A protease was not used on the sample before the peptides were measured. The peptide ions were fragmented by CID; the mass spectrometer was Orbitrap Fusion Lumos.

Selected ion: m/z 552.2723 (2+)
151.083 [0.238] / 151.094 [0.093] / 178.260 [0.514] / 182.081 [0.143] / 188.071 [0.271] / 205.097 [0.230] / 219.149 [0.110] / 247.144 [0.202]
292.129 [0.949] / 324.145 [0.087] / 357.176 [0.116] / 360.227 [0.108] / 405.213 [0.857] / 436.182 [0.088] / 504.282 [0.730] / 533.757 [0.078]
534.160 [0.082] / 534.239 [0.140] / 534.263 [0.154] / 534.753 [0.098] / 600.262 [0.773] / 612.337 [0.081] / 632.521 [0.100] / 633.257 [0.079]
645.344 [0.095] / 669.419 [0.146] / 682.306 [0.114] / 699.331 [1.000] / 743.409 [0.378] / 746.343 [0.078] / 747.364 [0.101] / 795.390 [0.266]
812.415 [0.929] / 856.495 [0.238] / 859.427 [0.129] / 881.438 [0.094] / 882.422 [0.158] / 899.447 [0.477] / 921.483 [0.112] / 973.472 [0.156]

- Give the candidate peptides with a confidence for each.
  NEINEVLSW
Assignment confidence: 0.99

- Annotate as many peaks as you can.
  b(6): 699.331
y(2): 292.129
b(7): 812.415
y(3): 405.213
b(5): 600.262
y(4): 504.282
b(8): 899.447
b(7)-NH3: 795.390
y(1): 205.097
b(8)-NH3: 882.422
b(3): 357.176
b(6)-NH3: 682.306
y(6): 747.364
b(8)-H2O: 881.438

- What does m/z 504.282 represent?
  The ion at m/z 504.282 is y(4), corresponding to the last 4 residues (VLSW), charge 1+.

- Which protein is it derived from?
  MSL complex subunit 3 (MSL3, Q8N5Y2), residues 423 to 431 (other genes whose proteins hold it: 1).

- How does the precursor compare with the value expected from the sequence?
  With a calculated m/z of 552.2720, the error comes to +0.5 ppm.

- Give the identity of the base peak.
  The peak at m/z 699.331 comes from b(6), that is, the first 6 residues (NEINEV), charge 1+.